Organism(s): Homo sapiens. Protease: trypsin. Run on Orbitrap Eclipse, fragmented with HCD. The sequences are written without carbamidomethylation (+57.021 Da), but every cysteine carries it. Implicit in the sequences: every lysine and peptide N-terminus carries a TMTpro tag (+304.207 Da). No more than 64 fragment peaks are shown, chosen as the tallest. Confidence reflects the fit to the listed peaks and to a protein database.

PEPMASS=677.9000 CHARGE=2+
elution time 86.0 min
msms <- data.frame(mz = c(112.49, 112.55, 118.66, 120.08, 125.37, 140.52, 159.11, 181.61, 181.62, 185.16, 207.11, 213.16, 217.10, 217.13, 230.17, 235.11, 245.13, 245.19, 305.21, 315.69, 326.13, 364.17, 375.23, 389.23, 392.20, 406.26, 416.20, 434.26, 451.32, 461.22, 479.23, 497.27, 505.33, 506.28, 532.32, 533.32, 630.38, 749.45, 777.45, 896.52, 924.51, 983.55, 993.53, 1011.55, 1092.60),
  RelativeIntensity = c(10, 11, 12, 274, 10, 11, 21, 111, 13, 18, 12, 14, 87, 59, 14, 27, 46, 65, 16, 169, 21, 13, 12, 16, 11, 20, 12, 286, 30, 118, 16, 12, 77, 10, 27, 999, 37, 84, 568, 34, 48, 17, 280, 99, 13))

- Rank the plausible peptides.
  EVPFFSVLL, probability 0.99

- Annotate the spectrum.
  immonium F (120.08); internal VL-CO (185.16); internal FS-CO (207.11); internal VL (213.16); internal FS-H2O (217.10); internal PF-CO (217.13); internal FS (235.11); internal PF (245.13); y2 (245.19); cleaved tag (305.21); internal PFF (392.20); a1 (406.26); b1 (434.26); internal PFFS (479.23); a2 (505.33); b2 (533.32); b3 (630.38); a4 (749.45); b4 (777.45); a5 (896.52); b5 (924.51); a6 (983.55); b6-H2O (993.53); b6 (1011.55); b7-H2O (1092.60)

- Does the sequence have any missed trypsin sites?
  None present.